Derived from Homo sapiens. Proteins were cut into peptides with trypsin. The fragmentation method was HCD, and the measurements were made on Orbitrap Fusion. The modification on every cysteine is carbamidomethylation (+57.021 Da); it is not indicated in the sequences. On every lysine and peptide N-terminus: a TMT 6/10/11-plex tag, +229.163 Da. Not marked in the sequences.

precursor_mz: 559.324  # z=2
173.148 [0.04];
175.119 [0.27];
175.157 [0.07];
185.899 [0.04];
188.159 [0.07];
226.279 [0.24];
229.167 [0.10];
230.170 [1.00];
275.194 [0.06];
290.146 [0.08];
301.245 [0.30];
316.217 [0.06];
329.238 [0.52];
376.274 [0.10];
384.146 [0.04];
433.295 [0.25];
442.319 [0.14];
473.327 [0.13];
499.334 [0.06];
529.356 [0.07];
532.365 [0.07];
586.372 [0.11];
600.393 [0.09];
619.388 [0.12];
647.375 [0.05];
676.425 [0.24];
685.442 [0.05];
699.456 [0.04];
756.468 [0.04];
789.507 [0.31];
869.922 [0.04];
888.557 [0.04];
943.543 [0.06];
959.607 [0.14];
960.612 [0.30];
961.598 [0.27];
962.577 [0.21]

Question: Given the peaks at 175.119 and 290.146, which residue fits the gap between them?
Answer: Spacing 115.027 -> aspartate (D), residue mass 115.027.

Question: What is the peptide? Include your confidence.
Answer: VLSAVEDR
Est. probability: 99%

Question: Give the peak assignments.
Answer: 175.119 y1, 230.170 cleaved tag, 290.146 y2, 301.245 a1, 329.238 b1, 442.319 b2, 529.356 b3, 600.393 b4, 699.456 b5, 943.543 b7

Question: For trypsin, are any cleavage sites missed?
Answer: No missed sites.